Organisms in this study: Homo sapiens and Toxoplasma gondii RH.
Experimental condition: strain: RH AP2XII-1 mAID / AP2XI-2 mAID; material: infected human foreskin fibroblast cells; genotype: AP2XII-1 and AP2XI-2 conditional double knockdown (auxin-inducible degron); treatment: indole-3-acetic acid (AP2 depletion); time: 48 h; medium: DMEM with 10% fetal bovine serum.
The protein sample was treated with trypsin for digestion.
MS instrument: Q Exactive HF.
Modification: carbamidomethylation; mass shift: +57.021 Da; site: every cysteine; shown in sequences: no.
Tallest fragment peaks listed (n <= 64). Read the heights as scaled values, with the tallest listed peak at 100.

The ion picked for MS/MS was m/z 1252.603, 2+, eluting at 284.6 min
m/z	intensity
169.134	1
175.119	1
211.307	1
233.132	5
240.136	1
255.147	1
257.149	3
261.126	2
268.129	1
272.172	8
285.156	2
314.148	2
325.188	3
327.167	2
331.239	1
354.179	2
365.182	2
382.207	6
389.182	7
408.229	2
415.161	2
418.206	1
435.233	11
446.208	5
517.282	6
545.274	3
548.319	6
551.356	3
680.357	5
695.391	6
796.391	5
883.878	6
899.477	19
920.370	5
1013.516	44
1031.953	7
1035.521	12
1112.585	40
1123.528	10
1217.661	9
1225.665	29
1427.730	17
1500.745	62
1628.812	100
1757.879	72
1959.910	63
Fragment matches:
ion	m/z
y1 +R	175.119
y2 +P	272.172
y3 +Y	435.233
y4 +L	548.319
y5 +F	695.391
y7 +GF	899.477
y8 +N	1013.516
y9 +V	1112.585
y10 +I	1225.665
y12 +GW[Dioxidation]	1500.745
y14 +GA	1628.812
y15 +E	1757.879
y17 +SD	1959.910
b2 +M[Oxidation]I	261.126
b3 +Q	389.182
b4 +G	446.208
b5 +V	545.274
y2-NH3	255.147
y3-NH3	418.206
b3-CH4SO	325.188
b4-CH4SO	382.207
a2	233.132
a5	517.282
int QGV	285.156
int FFL	408.229
Sequences that fit:
* M[Oxidation]IQGVSDEGAGW[Dioxidation]IVNGFFLYPR - 90%
Modifications: oxidation on M1 and dioxidation on W12 | Calculated mass: 2503.1842 Da | Intensity explained: 84% | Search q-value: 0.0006 | Protein match: Rhoptry protein ROP2A (BN1205_030050, B9QMZ2) | Species: Toxoplasma gondii | Measured neutral mass: 2503.191 Da